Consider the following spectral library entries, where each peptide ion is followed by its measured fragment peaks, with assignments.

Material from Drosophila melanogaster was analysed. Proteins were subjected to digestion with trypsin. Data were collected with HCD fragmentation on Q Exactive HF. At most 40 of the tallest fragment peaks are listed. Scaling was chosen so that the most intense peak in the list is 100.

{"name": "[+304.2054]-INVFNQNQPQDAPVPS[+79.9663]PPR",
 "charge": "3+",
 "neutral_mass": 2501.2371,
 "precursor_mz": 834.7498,
 "mz": [101.0703, 141.1010, 143.0990, 145.0989, 145.1080, 147.1067, 163.1094, 166.1001, 167.0797, 169.1315, 175.1173, 195.0738, 201.1810, 203.1815, 219.1919, 226.0800, 226.1157, 243.1068, 262.1162, 305.2061, 341.1416, 369.2203, 412.1780, 418.2900, 449.2070, 451.3075, 466.2362, 532.3315, 535.2940, 603.4031, 631.3983, 633.2676, 731.4114, 778.4654, 802.4471, 829.3829, 892.5053, 917.4661, 1142.5867, 1262.6562],
 "intensity": [15, 5, 19, 8, 11, 14, 9, 10, 12, 19, 19, 5, 18, 5, 19, 13, 19, 16, 10, 17, 51, 71, 22, 39, 5, 9, 6, 45, 100, 12, 48, 17, 47, 21, 21, 5, 13, 12, 18, 11],
 "assignment": ["immonium Q", "", "", "", "", "", "", "", "", "", "y_1", "", "", "", "", "", "int. QP", "int. NQ", "int. FN", "cleaved tag", "int. PQD", "y_3", "int. PQDA", "b_1", "", "", "", "b_2", "y_5-H3PO4", "a_3", "b_3", "y_5", "y_7-H3PO4", "b_4", "y_8-H3PO4", "y_7", "b_5", "y_9-H3PO4", "y_11-H3PO4", "b_8"]}
Assignment confidence: almost certain, 99%

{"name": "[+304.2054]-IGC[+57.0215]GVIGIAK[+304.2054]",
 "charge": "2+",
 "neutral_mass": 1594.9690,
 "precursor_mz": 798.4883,
 "mz": [102.0543, 110.0704, 126.0536, 129.1008, 139.0849, 141.0917, 141.1013, 143.0992, 145.0982, 145.1081, 147.1064, 149.1151, 155.0799, 157.0956, 161.1091, 163.0958, 163.1095, 165.1161, 166.1001, 175.1178, 188.1088, 201.1815, 203.1817, 205.1879, 219.1913, 221.1920, 223.1981, 279.1313, 305.2080, 348.2479, 390.2933, 418.2897, 451.3096, 522.3469, 692.4528, 763.4326, 791.4243, 904.5120, 961.5223, 1291.7439],
 "intensity": [6, 14, 12, 7, 15, 21, 22, 61, 18, 47, 37, 13, 13, 7, 22, 15, 13, 12, 29, 26, 13, 100, 28, 17, 56, 16, 12, 6, 33, 20, 7, 51, 44, 14, 11, 14, 20, 13, 6, 17],
 "assignment": ["", "", "", "", "", "", "", "", "", "", "", "", "", "", "", "", "", "", "", "", "", "", "", "", "", "", "", "", "cleaved tag", "", "a_1", "b_1", "y_1", "y_2", "y_4", "a_5", "b_5", "b_6", "b_7", ""]}
Assignment confidence: almost certain, 99%

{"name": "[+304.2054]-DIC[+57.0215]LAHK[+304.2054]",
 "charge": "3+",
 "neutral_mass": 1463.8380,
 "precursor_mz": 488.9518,
 "mz": [101.0877, 110.0711, 125.0598, 129.1013, 133.0425, 136.0748, 139.0861, 141.0923, 141.1019, 143.1004, 145.1092, 147.1077, 156.0763, 159.1036, 161.1102, 165.1165, 166.1002, 175.1180, 183.1479, 201.1827, 203.1821, 205.1888, 210.1086, 219.1924, 221.1927, 223.1994, 305.2072, 418.9939, 420.2356, 451.3134, 505.3199, 533.3190, 538.3404, 588.3678, 602.3392, 665.3544, 693.3488, 806.4276, 807.4413, 877.4743],
 "intensity": [4, 100, 3, 3, 33, 9, 5, 5, 4, 18, 14, 15, 8, 4, 9, 4, 8, 4, 4, 28, 10, 3, 13, 23, 4, 4, 4, 3, 46, 31, 3, 21, 3, 11, 15, 5, 16, 4, 3, 4],
 "assignment": ["", "immonium H", "", "", "immonium C(cam)", "", "", "", "", "", "", "", "", "", "", "", "", "", "", "", "", "", "", "", "", "", "cleaved tag", "", "b_1", "y_1", "a_2", "b_2", "", "y_2", "", "a_3", "b_3", "b_4", "", "b_5"]}
Assignment confidence: almost certain, 99%